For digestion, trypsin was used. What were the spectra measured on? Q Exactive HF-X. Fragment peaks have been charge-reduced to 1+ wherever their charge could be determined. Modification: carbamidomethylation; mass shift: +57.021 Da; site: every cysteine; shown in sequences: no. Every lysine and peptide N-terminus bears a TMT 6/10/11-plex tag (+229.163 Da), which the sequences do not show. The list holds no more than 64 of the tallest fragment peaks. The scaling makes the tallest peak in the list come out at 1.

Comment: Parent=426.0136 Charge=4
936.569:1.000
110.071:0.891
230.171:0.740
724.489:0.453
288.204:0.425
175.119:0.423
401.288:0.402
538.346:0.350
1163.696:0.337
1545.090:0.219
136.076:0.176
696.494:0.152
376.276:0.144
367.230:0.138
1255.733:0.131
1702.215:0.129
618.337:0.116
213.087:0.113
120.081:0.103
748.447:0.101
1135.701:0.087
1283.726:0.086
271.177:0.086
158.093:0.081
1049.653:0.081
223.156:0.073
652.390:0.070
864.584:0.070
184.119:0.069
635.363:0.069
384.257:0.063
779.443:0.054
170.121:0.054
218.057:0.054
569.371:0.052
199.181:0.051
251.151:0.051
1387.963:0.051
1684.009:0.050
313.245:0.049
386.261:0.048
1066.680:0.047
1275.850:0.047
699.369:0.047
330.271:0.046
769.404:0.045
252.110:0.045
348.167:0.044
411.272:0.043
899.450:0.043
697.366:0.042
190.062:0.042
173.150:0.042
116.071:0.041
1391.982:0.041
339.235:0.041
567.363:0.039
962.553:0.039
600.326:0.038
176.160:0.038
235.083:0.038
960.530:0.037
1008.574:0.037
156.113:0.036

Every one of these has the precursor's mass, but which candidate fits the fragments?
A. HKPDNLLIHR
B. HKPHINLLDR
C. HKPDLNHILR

C, i.e. HKPDLNHILR. Count the b and y ions that match: 8 for A, 5 for B and 12 for C.

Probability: 0.99
Marked peaks: immonium H 110.07, y1-NH3+ 158.09, y1+ 175.12, b1++ 184.12, internal PD 213.09, internal HI-CO 223.16, intact tag 230.17, internal HI 251.15, internal NH 252.11, y2-NH3+ 271.18, y2+ 288.20, a1+ 339.24, b1+ 367.23, y3-NH3+ 384.26, y3+ 401.29, b3++ 411.27, y4+ 538.35, y5-NH3+ 635.36, y5+ 652.39, a2+ 696.49, b2+ 724.49, y6-NH3+ 748.45, b4+ 936.57, y8-NH3+ 960.53, b5+ 1049.65, a6+ 1135.70, b6+ 1163.70, b7-NH3+ 1283.73